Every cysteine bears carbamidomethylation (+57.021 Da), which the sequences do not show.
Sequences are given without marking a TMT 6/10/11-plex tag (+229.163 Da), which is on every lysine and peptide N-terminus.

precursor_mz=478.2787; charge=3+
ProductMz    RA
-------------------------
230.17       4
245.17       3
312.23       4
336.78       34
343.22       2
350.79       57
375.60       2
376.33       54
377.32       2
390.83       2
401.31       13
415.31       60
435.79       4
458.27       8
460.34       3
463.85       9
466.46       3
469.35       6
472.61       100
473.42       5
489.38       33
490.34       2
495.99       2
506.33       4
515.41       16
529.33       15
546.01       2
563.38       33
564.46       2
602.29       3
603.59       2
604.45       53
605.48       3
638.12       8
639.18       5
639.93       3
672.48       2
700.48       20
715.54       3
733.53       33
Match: IYGHEDIK
Estimated confidence: 99%
PTMs: only the fixed ones
Calculated monoisotopic mass: 1431.8128 Da
Bonds covered: 7 of 7
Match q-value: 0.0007
Protein match: DNA replication licensing factor MCM2 (MCM2, P49736)
Residues: 485-492
Species: Homo sapiens
Observed mass: 1431.814 Da
Termini: one end was not made by the enzyme
Peak assignments:
y1 376.33
y2 489.38
y3 604.45
y4 733.53
y5(2+) 435.79
b1 343.22
b2 506.33
b3 563.38
b4 700.48
b4(2+) 350.79
b5(2+) 415.31
b7(2+) 529.33
b6-H2O(2+) 463.85
y1+i 377.32
y2+i 490.34
b3+i 564.46
y3+i 605.48

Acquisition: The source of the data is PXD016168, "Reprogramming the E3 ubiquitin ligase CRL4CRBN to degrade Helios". Species of origin: Homo sapiens. Recorded for this sample: run type: fraction series; strain: Jurkat; material: cells; health: T-cell acute lymphoblastic leukemia cell line; time: 4 hours; tmt channels: vehicle (DMSO) x3, ALV1 1 µM, ALV2 1 µM; fraction: 16. The protease here was trypsin. The fragmentation method was CID, and the measurements were made on Orbitrap Fusion Lumos. Expect fragment mass errors of up to 0.5 m/z.